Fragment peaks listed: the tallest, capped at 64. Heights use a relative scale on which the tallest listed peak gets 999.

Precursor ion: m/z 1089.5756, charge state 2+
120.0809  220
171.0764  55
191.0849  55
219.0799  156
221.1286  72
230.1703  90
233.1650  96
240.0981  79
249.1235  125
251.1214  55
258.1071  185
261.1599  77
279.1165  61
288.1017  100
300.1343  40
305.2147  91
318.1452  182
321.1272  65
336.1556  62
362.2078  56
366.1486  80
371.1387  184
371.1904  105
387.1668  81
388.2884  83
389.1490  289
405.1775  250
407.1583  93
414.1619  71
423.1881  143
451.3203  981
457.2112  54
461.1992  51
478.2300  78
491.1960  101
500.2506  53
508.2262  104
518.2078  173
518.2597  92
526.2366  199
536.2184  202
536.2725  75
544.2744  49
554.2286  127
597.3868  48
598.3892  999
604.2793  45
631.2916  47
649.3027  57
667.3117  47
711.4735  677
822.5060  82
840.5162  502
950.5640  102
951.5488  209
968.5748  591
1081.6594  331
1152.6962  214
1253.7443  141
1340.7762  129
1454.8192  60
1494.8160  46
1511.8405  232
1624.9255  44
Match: MSSTFIGNSTAIQELFK[+304.2071]
Certainty: 99%
Other contenders: none
Molecular formula: C91[13C]7H157N21[15N]2O30S | Calculated mass: 2177.1363 Da | Bond coverage: 14 of 16 | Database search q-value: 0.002 | Measured neutral mass: 2177.137 Da | Order not fixed by the main ion series: M1-S2, S3-T4
Fragment matches:
120.0809  220 (F immonium)
171.0764  55 (none)
191.0849  55 (a2)
219.0799  156 (b2)
221.1286  72 (int(TF-28))
230.1703  90 (none)
233.1650  96 (int(FI-28))
240.0981  79 (int(QE-18))
249.1235  125 (int(TF))
251.1214  55 (none)
258.1071  185 (int(QE))
261.1599  77 (int(FI))
279.1165  61 (none)
288.1017  100 (b3-18)
300.1343  40 (none)
305.2147  91 (whole tag)
318.1452  182 (int(STF-18))
321.1272  65 (none)
336.1556  62 (int(STF))
362.2078  56 (int(TFI))
366.1486  80 (none)
371.1387  184 (none)
371.1904  105 (int(IQE))
387.1668  81 (none)
388.2884  83 (none)
389.1490  289 (b4-18)
405.1775  250 (none)
407.1583  93 (b4)
414.1619  71 (none)
423.1881  143 (int(SSTF))
451.3203  981 (y1)
457.2112  54 (none)
461.1992  51 (none)
478.2300  78 (none)
491.1960  101 (none)
500.2506  53 (none)
508.2262  104 (none)
518.2078  173 (none)
518.2597  92 (int(QELF))
526.2366  199 (a5)
536.2184  202 (b5-18)
536.2725  75 (none)
544.2744  49 (none)
554.2286  127 (b5)
597.3868  48 (none)
598.3892  999 (y2)
604.2793  45 (none)
631.2916  47 (none)
649.3027  57 (b6-18)
667.3117  47 (b6)
711.4735  677 (y3)
822.5060  82 (y4-18)
840.5162  502 (y4)
950.5640  102 (y5-18)
951.5488  209 (y5-17)
968.5748  591 (y5)
1081.6594  331 (y6)
1152.6962  214 (y7)
1253.7443  141 (y8)
1340.7762  129 (y9)
1454.8192  60 (y10)
1494.8160  46 (y11-17)
1511.8405  232 (y11)
1624.9255  44 (y12)

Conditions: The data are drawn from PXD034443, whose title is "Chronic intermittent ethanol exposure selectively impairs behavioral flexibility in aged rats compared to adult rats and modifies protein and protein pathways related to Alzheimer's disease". Organism of origin: Rattus norvegicus. Conditions of this sample: material: hippocampus; time: young adult (8 weeks old at start); tmt mix: ethanol gavage and water gavage rats; fraction: 6. Proteins were cut into peptides with trypsin. Which instrument? Q Exactive HF.